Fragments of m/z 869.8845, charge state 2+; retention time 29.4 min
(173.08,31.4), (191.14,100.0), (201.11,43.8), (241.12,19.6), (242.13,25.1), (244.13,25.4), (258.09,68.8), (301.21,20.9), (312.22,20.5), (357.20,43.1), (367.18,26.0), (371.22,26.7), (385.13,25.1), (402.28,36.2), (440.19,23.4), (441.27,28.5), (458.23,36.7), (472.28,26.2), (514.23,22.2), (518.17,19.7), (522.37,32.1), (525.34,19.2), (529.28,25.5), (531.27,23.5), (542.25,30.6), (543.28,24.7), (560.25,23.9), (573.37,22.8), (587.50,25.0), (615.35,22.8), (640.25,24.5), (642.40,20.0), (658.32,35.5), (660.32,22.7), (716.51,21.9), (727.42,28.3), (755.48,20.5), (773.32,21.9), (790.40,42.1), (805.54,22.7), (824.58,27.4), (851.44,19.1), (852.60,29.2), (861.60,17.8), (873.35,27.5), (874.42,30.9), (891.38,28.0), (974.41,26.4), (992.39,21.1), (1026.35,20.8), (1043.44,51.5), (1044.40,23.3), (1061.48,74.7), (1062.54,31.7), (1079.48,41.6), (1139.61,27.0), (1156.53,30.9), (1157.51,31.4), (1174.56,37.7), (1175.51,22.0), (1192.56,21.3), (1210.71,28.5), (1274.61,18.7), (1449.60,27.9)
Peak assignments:
191.14: y2+
385.13: b4-NH3+
402.28: b4+
441.27: b5-H2O+
529.28: y5-H2O+
542.25: b6-H2O+
560.25: b6+
642.40: y6-H2O+
658.32: b7-NH3+
660.32: y6+
873.35: b9-H2O+
891.38: b9+
974.41: b10-H2O+
992.39: b10+
1061.48: b11-H2O+
1062.54: b11-H2O+ M+1
1079.48: b11+
1174.56: b12-H2O+
1192.56: b12+
1449.60: b14+
Candidate sequences:
1) ASNEGTDSETSIQEVTA | near certain
Molecular formula: C68H111N19O34
Backbone bonds with an ion: 8 of 16
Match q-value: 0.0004
Observed mass: 1737.754 Da

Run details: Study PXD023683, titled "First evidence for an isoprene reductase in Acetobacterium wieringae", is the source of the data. Sample conditions: organism: enrichment culture (Acetobacterium wieringae and Comamonas sp.); material: cells; medium: H2/bicarbonate minimal medium; treatment: no isoprene; time: 10 days. Digestion protease: trypsin. Measured on Orbitrap Fusion Lumos (HCD). Fragment m/z values are accurate only to about 0.5.